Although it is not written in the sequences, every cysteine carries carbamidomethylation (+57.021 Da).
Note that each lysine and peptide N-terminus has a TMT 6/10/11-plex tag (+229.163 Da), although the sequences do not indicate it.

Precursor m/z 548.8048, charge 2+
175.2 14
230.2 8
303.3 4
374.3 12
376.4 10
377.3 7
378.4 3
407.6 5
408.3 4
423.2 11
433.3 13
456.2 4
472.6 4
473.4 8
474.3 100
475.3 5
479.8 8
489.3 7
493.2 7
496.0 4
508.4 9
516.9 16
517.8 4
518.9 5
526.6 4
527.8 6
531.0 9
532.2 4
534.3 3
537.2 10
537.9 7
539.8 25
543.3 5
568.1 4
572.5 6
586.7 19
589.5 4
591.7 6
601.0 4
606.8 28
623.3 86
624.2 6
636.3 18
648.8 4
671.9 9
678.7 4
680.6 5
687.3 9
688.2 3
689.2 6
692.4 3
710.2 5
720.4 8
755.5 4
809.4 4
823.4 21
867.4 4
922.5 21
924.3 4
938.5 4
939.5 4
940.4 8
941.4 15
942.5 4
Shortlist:
  FMDSLVR [very high, 99%]
PTMs: only the fixed ones
Monoisotopic mass: 1095.5950 Da
Mass error: +0.1 ppm
Matched intensity: 46%
Bonds covered: 5 of 6
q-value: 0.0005
Taxon: Paratrimastix pyriformis
Precursor neutral mass: 1095.595 Da
Order not shown by the fragments: S4-L5
Assigned peaks:
* 175.2 = y1
* 377.3 = b1
* 456.2 = y4-H2O
* 474.3 = y4
* 475.3 = y4 iso1
* 508.4 = b2
* 539.8 = p-H2O^2+
* 623.3 = b3
* 624.2 = b3 iso1
* 692.4 = b4-H2O
* 720.4 = y6
* 823.4 = b5
* 922.5 = b6

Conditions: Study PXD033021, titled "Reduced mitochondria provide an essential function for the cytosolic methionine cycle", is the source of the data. Sampled organism(s): Paratrimastix pyriformis. The protease here was trypsin. Fragmentation: CID; instrument: Orbitrap Fusion. Fragment masses are of low resolution, good to about 0.5 m/z.